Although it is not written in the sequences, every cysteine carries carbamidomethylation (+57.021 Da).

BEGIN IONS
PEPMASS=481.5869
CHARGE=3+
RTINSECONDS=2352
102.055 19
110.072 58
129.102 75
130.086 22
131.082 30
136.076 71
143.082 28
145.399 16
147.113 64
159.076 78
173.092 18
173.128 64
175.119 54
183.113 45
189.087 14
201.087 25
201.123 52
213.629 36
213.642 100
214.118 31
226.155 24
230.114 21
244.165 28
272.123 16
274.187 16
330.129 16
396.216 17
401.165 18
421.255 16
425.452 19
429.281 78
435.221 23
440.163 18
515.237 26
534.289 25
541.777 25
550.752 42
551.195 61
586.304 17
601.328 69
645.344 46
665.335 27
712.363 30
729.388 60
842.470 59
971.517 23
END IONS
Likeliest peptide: LSAAEEIQGDGPKK
Match confidence: 98%
Mods: none; Formula: C61H103N17O23; Monoisotopic mass: 1441.7413 Da; Matched intensity: 48%; Bonds covered: 9 of 13; Protein match: Protein PAT1 homolog 1 (Patl1, Q3TC46); Location: 443-456; Organism: Mus musculus; Observed mass: 1441.739 Da
Identified fragments: 102.055 [Imm-E]; 129.102 [y1-H2O]; 130.086 [y1-NH3]; 147.113 [y1]; 173.128 [a2]; 183.113 [b2-H2O]; 201.123 [b2]; 230.114 [internal-SAA]; 244.165 [a3]; 272.123 [internal-AAE]; 330.129 [internal-AEE]; 401.165 [internal-AAEE]; 429.281 [y4]; 541.777 [y10-H2O^2+]; 586.304 [y11^2+]; 601.328 [y6]; 665.335 [y13^2+]; 712.363 [y7-NH3]; 729.388 [y7]; 842.470 [y8]; 971.517 [y9]

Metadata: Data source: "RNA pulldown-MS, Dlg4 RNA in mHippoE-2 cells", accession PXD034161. Sample organism: Mus musculus. The sample: strain: mHippoE-2; material: hippocampal cell line lysate; extract: RNA pulldown, streptavidin-agarose, biotin elution. Peptides were generated by digestion with trypsin. The mass spectrometer used for acquisition was Q Exactive HF.